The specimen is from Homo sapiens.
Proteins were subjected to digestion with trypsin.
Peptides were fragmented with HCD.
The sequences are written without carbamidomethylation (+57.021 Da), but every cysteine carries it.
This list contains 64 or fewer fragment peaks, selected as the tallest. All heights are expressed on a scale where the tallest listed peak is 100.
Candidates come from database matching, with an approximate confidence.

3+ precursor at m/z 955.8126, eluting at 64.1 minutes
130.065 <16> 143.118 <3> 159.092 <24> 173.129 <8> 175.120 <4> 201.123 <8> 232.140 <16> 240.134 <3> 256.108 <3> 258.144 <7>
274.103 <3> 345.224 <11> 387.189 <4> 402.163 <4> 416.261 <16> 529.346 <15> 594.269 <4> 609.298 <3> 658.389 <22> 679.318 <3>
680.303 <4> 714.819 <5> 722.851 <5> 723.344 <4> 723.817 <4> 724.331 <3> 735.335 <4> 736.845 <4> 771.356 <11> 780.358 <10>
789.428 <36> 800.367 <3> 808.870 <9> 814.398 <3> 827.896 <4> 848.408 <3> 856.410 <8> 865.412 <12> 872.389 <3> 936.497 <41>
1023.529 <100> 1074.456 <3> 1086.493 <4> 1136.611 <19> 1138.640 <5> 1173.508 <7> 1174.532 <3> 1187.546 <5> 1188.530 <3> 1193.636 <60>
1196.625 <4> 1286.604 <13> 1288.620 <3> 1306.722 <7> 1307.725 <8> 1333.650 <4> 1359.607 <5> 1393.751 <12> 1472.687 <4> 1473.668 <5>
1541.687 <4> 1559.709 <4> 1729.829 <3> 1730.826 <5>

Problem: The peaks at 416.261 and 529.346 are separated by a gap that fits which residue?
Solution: The observed gap, 113.085, agrees with the residue mass of leucine or isoleucine (L/I), 113.084.

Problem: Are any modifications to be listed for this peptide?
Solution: No, nothing to report.

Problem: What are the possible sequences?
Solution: ISGEQYGIHSDVWSLGISFMELALGR
Estimated confidence: high, 99%

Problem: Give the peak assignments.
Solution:
* 159.092 = immonium W
* 173.129 = a2
* 175.120 = y1
* 201.123 = b2
* 232.140 = y2
* 240.134 = b3-H2O
* 258.144 = b3
* 274.103 = int SGE
* 345.224 = y3
* 387.189 = b4
* 402.163 = int SGEQ
* 416.261 = y4
* 529.346 = y5
* 594.269 = b11²⁺
* 658.389 = y6
* 735.335 = b7
* 736.845 = b13²⁺
* 771.356 = b14-H2O²⁺
* 780.358 = b14²⁺
* 789.428 = y7
* 827.896 = b15-H2O²⁺
* 848.408 = b8
* 856.410 = b16-H2O²⁺
* 865.412 = b16²⁺
* 936.497 = y8
* 1023.529 = y9
* 1136.611 = y10
* 1187.546 = b11
* 1193.636 = y11
* 1286.604 = b12
* 1306.722 = y12
* 1307.725 = y12+i
* 1393.751 = y13
* 1472.687 = b13
* 1541.687 = b14-H2O
* 1559.709 = b14
* 1729.829 = b16
* 1730.826 = b16+i

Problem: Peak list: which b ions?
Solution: b2, b3, b4, b7, b8, b11, b12, b13, b14 and b16.